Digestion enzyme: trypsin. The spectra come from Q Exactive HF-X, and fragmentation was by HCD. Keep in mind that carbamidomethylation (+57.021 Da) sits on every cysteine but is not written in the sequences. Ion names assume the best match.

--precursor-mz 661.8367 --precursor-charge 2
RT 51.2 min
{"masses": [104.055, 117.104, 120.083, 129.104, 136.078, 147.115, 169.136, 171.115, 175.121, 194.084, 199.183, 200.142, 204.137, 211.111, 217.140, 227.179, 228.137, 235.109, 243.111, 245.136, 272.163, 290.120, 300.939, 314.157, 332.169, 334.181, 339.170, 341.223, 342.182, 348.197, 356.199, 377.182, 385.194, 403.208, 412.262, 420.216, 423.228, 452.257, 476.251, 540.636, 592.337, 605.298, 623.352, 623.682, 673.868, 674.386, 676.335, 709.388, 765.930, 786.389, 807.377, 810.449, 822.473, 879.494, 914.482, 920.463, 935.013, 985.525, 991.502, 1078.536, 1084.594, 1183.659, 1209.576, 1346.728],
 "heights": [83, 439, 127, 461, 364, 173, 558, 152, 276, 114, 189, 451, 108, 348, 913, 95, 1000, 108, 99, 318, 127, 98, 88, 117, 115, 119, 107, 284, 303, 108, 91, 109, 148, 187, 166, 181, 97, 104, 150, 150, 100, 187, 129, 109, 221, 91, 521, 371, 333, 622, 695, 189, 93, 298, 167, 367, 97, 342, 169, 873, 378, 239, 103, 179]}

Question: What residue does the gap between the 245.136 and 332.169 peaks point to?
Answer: The two peaks differ by 87.033; this matches serine (S), residue mass 87.032.

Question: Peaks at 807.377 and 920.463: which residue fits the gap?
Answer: The match is leucine or isoleucine (L/I): gap 113.086, residue mass 113.084.

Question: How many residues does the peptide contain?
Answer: It has 12 residues.

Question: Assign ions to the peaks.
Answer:
mz,ion
175.121,y1
377.182,y3
476.251,y4
605.298,y5
676.335,y6
807.377,y7
920.463,y8
991.502,y9
1078.536,y10
1209.576,y11
245.136,b2
332.169,b3
403.208,b4
314.157,b3-H2O
385.194,b4-H2O
217.140,a2
272.163,internal SAL
290.120,internal MSA
104.055,imm(M)

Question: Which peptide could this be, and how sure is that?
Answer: IMSALMAEVSDR, near certain, 99%
Probable co-eluting peptide: VQNLIAYVVAKPHEFEK (3+, m/z 662.38): y1 147.115, b2 228.137, b3 342.182, y3 423.228, y6 786.389, y7 914.482, y8 985.525, y9 1084.594, y10 1183.659, y11 1346.728